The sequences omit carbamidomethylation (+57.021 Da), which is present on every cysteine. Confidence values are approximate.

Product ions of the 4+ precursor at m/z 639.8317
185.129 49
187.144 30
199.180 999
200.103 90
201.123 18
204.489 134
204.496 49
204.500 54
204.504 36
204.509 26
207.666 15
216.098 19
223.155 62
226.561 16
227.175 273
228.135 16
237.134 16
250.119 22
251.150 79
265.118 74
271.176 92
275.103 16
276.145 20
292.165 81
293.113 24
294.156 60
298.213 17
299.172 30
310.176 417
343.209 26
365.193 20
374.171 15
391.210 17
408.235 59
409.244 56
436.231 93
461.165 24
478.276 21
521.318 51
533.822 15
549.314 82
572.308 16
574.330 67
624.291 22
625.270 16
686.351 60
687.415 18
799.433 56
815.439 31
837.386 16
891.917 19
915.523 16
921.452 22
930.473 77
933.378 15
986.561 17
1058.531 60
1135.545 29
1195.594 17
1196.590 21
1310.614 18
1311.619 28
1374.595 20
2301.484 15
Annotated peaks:
- y2, 310.176
- y3, 409.244
- y4, 572.308
- y5, 686.351
- y6, 799.433
- y7, 930.473
- y8, 1058.531
- y9, 1195.594
- y10, 1310.614
- b2, 227.175
- b3, 298.213
- y2-H2O, 292.165
- b22-H2O 2+, 1196.590
- a2, 199.180
- internal LA, 185.129
- internal AAG, 200.103
- internal HL-CO, 223.155
- internal LN, 228.135
- internal VH, 237.134
- internal HL, 251.150
- internal GVH, 294.156
- internal AAGV, 299.172
- internal AGVH, 365.193
- y10 isotope, 1311.619
Assignment: LLAAGVHLGSNNVDHQMLNYVYK
Estimated confidence: high, 99%
Modifications: none
Molecular formula: C114H178N32O33S
Intensity explained: 66%
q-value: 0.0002
Observed mass: 2555.298 Da
Order not shown by the fragments: A4-V13, Y22-K23

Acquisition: Proteolysis: trypsin. Analysis was carried out on Q Exactive.